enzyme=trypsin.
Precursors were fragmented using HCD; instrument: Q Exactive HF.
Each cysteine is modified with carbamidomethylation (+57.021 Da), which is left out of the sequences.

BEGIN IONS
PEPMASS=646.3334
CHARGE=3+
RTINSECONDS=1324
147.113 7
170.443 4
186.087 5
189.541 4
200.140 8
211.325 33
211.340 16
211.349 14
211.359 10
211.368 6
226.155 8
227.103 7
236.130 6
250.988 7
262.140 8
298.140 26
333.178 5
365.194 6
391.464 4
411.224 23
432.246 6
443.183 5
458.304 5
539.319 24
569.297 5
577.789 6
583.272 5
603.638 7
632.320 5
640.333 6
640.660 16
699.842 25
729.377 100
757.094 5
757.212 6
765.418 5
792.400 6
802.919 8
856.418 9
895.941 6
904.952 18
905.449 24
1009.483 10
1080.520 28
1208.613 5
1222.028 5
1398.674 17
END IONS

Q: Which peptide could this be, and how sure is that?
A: KPEALPEEDAKPAEVADK
P(correct): 0.99

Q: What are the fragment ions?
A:
y7: 729.377
b10: 1080.520
int. PEA: 298.140
y13 2+: 699.842
b5: 539.319
y17 2+ isotope: 905.449
int. PEAL: 411.224
y17 2+: 904.952
y13: 1398.674
p-NH3 3+: 640.660
b9: 1009.483
y16 2+: 856.418
y2: 262.140
int. AK: 200.140
b2: 226.155
b15 2+: 802.919
y17 3+: 603.638
int. PE: 227.103
y1: 147.113
p-H2O 3+: 640.333
y7 2+: 365.194
y11-H2O 2+: 577.789
b17 2+: 895.941
y4: 432.246
b11: 1208.613
b7: 765.418
y3: 333.178
y6: 632.320
int. PAEVAD: 583.272